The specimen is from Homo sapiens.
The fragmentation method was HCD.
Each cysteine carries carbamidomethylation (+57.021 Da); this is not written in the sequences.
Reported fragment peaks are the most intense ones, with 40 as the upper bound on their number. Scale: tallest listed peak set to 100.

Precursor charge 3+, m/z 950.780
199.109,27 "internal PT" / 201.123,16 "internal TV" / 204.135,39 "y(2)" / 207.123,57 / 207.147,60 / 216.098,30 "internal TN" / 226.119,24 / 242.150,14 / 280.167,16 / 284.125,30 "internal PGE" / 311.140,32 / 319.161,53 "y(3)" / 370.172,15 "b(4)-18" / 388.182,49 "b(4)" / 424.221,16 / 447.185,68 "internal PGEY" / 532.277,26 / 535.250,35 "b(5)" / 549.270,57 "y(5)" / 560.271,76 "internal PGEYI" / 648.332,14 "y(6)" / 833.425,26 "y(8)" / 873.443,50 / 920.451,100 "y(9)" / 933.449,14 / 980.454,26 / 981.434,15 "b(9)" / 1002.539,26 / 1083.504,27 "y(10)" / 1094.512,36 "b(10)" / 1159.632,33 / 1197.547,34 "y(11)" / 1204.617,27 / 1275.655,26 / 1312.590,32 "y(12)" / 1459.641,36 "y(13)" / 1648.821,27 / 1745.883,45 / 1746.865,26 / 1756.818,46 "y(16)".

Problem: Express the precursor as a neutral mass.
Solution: It comes to 2849.318 Da, via (m/z − 1.00728) × 3.

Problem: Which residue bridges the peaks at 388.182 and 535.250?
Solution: The interval measures 147.068 and matches phenylalanine (F), residue mass 147.068.

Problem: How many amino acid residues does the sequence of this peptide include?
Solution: A total of 26 residues.

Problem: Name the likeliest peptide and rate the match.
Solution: TTNAFPGEYIPTVFDNYSANVMVDGK - 0.99

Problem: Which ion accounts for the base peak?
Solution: That's y(9) at m/z 920.451, in other words the last 9 residues (SANVMVDGK), charge 1+.

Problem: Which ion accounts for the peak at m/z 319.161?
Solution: Peak at m/z 319.161, assigned y(3): the last 3 residues (DGK), charge 1+.